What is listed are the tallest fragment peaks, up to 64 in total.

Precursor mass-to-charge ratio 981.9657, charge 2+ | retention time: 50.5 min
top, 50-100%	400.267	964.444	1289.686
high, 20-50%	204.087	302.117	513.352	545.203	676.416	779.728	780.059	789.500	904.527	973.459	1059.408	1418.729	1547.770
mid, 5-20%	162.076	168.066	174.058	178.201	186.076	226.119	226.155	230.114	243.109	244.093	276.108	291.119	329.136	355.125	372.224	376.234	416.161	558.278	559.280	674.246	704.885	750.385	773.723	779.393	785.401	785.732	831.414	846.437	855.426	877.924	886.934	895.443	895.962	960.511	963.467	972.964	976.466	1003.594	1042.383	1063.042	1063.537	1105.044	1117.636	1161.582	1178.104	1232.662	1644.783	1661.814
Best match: (+42.01)-MQNEEGDNVDLYIPRK [almost certain, 99%]
PTMs: acetylation on the N-terminus
Theoretical neutral mass: 1961.9153 Da
Precursor error: +0.8 ppm
Order not shown by the fragments: P14-K16
Assigned peaks:
400.267	y_3+
513.352	y_4+
676.416	y_5+
789.500	y_6+
904.527	y_7+
1003.594	y_8+
1117.636	y_9+
1232.662	y_10+
1289.686	y_11+
1418.729	y_12+
1547.770	y_13+
1661.814	y_14+
831.414	y_14++
895.443	y_15++
174.058	b_1+
302.117	b_2+
416.161	b_3+
545.203	b_4+
674.246	b_5+
1059.408	b_9+
1644.783	y_14-NH3+
886.934	y_15-NH3++
1042.383	b_9-NH3+
972.964	precursor-H2O++
973.459	precursor-NH3++
243.109	int(QN)
244.093	int(NE)

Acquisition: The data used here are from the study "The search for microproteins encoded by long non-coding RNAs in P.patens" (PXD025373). Taxon: Physcomitrium patens. Conditions of this sample: material: gametophore; extract: endogenous peptides. Enzyme field: none; sample not digested. The measurements used Q Exactive HF as the mass spectrometer and HCD for fragmentation.